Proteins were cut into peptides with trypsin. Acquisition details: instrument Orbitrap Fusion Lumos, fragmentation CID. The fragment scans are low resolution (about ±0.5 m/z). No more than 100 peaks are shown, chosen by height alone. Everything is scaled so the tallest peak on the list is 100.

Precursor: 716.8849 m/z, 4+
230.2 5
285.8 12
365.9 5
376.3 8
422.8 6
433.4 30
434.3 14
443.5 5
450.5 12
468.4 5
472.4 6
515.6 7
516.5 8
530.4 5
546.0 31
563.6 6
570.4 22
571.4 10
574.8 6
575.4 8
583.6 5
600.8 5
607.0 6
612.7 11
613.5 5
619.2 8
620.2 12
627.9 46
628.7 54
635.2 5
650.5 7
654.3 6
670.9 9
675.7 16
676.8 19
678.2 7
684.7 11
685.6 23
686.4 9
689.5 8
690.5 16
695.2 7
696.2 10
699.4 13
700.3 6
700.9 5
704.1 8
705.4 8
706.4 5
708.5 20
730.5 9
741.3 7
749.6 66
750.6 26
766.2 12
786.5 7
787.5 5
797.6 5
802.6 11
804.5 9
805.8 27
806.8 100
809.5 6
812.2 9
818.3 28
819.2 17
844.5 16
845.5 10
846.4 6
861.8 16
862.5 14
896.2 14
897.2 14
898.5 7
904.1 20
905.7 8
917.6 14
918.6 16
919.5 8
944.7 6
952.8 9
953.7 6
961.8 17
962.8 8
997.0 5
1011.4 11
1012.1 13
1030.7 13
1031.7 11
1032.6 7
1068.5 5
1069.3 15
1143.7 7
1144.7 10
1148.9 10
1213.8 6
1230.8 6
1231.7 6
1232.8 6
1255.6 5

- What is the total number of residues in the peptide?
  22 residues in total.

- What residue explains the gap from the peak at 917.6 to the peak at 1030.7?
  Peak-to-peak difference 113.1; matches leucine or isoleucine (L/I), residue mass 113.1.

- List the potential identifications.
  [+229.1629]-VEVC[+57.0215]SLLLSHGADPTLVNC[+57.0215]HGK[+229.1629]
Confidence: 99%

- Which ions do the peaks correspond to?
  749.6: y12(2+)
627.9: y9(2+)
546.0: y13(3+)
433.4: y2
818.3: y13(2+)
685.6: y10(2+)
570.4: y3
961.8: b16(2+)
844.5: y5
861.8: y14(2+)
917.6: b6
896.2: b15-H2O(2+)
699.4: b4-H2O
1030.7: b7
285.8: y3(2+)
1011.4: b17(2+)
612.7: y15(3+)
684.7: b10(2+)
845.5: y5+i
571.4: y3+i
804.5: b5
730.5: y4
704.1: b11-H2O(2+)
689.5: a4
376.3: y1
786.5: b5-H2O
1143.7: b8
1230.8: b9
700.3: b4-H2O+i
472.4: y6(2+)
1231.7: b9+i
365.9: y4(2+)

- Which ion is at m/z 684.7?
  That peak, m/z 684.7, is b10(2+): the first 10 residues (VEVCSLLLSH), charge 2+.

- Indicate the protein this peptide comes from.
  Poly [ADP-ribose] polymerase tankyrase-1 (TNKS, O95271), residues 448 to 469.